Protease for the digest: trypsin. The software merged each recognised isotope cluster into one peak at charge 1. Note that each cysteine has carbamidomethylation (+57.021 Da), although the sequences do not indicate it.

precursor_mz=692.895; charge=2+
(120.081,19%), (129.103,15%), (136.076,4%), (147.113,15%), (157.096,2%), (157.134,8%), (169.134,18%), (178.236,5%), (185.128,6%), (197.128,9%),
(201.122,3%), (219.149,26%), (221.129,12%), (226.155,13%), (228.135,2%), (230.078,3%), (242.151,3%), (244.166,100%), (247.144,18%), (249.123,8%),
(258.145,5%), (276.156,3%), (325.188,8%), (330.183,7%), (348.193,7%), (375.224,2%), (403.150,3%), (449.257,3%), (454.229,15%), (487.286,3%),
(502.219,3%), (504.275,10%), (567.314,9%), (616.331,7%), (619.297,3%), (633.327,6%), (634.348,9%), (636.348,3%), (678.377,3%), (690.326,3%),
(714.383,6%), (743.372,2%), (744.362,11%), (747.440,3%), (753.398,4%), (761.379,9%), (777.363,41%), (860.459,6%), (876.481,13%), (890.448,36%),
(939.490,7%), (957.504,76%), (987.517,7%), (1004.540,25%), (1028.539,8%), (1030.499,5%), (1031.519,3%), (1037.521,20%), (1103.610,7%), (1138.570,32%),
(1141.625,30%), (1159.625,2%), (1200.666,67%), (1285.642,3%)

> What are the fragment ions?
y1 +K 147.113
y2 +P 244.166
y4 +KD 487.286
y6 +IF 747.440
y7 +E 876.481
y8 +Q 1004.540
y9 +V 1103.610
y10 +P 1200.666
y11++ +A 636.348
b2 +LA 185.128
b10 1141.625
y1-H2O 129.103
y2-H2O 226.155
y8-NH3 987.517
a2 157.134
int. PVQ 325.188
int. PVQE 454.229
int. PVQEI 567.314
int. PVQEIF 714.383
imm F 120.081

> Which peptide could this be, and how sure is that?
LAPVQEIFKDPK, 99%